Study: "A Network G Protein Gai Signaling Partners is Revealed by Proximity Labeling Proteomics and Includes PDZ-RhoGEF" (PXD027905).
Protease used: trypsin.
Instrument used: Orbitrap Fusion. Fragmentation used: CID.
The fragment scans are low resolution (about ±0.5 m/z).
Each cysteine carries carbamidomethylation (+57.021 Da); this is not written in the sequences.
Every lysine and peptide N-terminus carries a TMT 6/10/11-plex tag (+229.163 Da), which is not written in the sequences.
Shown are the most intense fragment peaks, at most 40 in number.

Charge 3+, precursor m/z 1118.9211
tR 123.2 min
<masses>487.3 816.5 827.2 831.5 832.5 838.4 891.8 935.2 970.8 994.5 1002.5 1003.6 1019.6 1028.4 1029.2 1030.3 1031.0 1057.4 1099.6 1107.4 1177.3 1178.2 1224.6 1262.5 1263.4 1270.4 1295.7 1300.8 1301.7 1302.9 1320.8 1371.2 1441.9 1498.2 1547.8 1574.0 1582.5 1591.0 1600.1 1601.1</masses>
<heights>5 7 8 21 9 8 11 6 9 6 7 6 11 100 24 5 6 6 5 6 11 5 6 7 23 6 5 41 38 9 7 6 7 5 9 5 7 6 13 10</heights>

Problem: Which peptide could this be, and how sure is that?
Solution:
1. SGLQTDYATEKESADGLQGETQLLVSR (99%)

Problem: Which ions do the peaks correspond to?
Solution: 487.3 b3, 816.5 y7, 827.2 b11++, 831.5 b6, 832.5 b6 iso1, 891.8 b12++, 935.2 b13++, 970.8 b14++, 994.5 b7, 1002.5 y9, 1028.4 b15++, 1177.3 b18++, 1262.5 y21++, 1270.4 b20++, 1295.7 b10, 1300.8 y12, 1301.7 y12 iso1, 1320.8 b21++, 1371.2 y23++, 1574.0 y15, 1591.0 b26++

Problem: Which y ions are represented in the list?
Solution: y7, y9, y12, y15, y21 and y23.

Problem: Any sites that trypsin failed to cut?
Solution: Cleavage was missed after K11, for a total of 1.

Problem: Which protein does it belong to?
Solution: Proliferation marker protein Ki-67 (MKI67, P46013), residues 264 to 290.